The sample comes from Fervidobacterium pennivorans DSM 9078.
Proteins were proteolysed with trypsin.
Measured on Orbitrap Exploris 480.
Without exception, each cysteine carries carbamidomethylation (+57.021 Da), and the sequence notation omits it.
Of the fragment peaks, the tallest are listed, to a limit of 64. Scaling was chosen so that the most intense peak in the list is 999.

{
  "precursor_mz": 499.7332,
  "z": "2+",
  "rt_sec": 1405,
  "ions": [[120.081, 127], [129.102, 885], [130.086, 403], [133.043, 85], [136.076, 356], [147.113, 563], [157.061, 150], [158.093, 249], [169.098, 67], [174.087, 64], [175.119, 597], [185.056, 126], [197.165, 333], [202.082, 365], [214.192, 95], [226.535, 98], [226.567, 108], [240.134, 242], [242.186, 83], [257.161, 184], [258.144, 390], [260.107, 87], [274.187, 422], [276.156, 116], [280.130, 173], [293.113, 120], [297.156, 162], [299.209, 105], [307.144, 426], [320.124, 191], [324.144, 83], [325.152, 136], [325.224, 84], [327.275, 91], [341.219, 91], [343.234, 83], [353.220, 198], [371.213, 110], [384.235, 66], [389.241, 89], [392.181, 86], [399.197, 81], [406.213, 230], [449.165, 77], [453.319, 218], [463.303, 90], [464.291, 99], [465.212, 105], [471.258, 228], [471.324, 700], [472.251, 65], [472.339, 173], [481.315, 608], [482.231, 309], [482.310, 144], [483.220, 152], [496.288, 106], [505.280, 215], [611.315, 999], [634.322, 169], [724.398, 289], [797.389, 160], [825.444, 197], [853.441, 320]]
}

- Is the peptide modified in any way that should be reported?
  The answer is no.

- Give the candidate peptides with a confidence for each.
  SNYEVVCK
Estimated probability: 0.99

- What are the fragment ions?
  129.102 → y1-H2O
130.086 → y1-NH3
133.043 → C(cam) immonium
136.076 → Y immonium
147.113 → y1
174.087 → a2
185.056 → b2-NH3
202.082 → b2
307.144 → y2
392.181 → int YEV
399.197 → y6++
406.213 → y3
505.280 → y4
634.322 → y5
797.389 → y6
Probably co-isolated: RLPEDIEK, charge 2, m/z 500.28; its peaks: y2 276.156, y3 389.241, b4 496.288, b5 611.315, b6 724.398, b7 853.441